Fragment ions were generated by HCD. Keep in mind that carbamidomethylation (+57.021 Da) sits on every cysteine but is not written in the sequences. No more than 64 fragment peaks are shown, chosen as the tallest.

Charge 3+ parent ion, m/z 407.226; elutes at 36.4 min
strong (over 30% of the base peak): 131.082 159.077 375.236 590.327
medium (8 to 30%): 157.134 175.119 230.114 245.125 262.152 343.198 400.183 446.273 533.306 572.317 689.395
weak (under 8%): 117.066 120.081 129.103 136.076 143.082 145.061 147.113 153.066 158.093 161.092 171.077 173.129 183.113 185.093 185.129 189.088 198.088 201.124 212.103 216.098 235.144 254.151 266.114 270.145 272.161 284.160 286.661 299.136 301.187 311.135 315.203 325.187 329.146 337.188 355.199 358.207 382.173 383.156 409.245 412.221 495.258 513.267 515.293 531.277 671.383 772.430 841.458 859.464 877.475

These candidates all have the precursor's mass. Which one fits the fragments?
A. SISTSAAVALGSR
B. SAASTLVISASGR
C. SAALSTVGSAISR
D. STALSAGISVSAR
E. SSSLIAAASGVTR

Best fit: C
b and y ion matches: 3 for A, 6 for B, 12 for C, 4 for D and 3 for E.

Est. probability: 99%
Explained peaks:
mz,ion
117.066,internal GS-CO
131.082,a2
143.082,internal AA
145.061,internal GS
157.134,internal AL-CO
158.093,y1-NH3
159.077,b2
161.092,internal ST-CO
171.077,internal ST-H2O
173.129,internal LS-CO
175.119,y1
183.113,internal LS-H2O
185.129,internal AL
189.088,internal ST
198.088,internal GSA-H2O
201.124,internal LS
212.103,b3-H2O
216.098,internal GSA
230.114,b3
245.125,y2-NH3
254.151,internal ALS-H2O
262.152,y2
272.161,internal ALS
286.661,y6-H2O 2+
315.203,a4
325.187,b4-H2O
343.198,b4
358.207,y3-NH3
375.236,y3
412.221,b5-H2O
446.273,y4
513.267,b6-H2O
515.293,y5-H2O
531.277,b6
533.306,y5
572.317,y6-H2O
590.327,y6
671.383,y7-H2O
689.395,y7
772.430,y8-H2O
859.464,y9-H2O
877.475,y9